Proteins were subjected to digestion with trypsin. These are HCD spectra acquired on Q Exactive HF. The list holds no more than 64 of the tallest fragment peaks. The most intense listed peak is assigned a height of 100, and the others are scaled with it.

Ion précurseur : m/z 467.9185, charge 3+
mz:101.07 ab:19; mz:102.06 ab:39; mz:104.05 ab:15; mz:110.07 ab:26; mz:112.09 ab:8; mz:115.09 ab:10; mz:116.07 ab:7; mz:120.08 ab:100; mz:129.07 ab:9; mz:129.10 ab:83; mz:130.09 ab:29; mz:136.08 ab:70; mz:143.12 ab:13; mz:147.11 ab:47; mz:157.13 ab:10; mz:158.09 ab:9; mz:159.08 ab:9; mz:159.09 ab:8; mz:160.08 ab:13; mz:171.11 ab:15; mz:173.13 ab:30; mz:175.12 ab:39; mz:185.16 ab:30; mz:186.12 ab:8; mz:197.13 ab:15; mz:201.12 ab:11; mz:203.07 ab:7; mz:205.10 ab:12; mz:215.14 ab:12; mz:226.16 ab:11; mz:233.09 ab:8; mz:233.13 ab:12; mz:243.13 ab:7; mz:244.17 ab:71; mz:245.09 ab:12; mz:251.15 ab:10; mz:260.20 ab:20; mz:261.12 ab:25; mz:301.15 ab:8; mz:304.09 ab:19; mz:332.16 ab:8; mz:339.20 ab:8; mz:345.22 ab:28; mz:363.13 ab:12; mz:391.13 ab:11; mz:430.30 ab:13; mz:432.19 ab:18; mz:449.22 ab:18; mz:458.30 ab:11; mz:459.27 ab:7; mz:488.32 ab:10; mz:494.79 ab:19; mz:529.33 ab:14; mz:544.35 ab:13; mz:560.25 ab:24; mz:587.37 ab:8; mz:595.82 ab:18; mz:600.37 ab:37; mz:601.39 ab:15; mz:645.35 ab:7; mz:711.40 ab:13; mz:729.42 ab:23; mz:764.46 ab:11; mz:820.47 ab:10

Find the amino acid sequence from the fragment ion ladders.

The precursor is at m/z 467.9185, its charge is 3+, and its neutral mass is 1400.734 Da.

For the y series, read from the C-terminus and start from water plus a proton (19.018):
y1 147.11: +128.09 = K
y2 244.17: +97.06 = P
y3 345.22: +101.05 = T
y4 458.30: +113.08 = L/I
y5 529.33: +71.03 = A
y6 600.37: +71.04 = A
y7 729.42: +129.05 = E
The whole peptide (MH+) lies 672.32 above the last y ion, matching a stretch that the mass alone does not identify

b ions: N-terminus first, starting mass one proton (1.007):
b2 233.09: +232.08 = perhaps M + T (order unknown)
b4 432.19: +199.10 = perhaps A + Q (order unknown)
b5 560.25: +128.06 = Q

The complement of y 729.42 lies 113.08 from b 560.25: L/I

These steps get as far as [232.08 Da][199.10 Da]QLEAALTPK, leaving the gaps open. Leu and Ile weigh the same, so both are written L.

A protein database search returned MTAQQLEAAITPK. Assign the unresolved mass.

Gap 232.08 -> MT (232.088)
Gap 199.10 -> AQ (199.096)
Peptide mass: 1400.733 Da (calculated).

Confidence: high, 99%
Assigned peaks: 101.07 is imm Q, 102.06 is imm E, 104.05 is imm M, 129.10 is y1-H2O, 130.09 is y1-NH3, 147.11 is y1, 205.10 is a2, 226.16 is y2-H2O, 233.09 is b2, 244.17 is y2, 301.15 is internal TAQ, 345.22 is y3, 432.19 is b4, 458.30 is y4, 529.33 is y5, 560.25 is b5, 600.37 is y6, 711.40 is y7-H2O, 729.42 is y7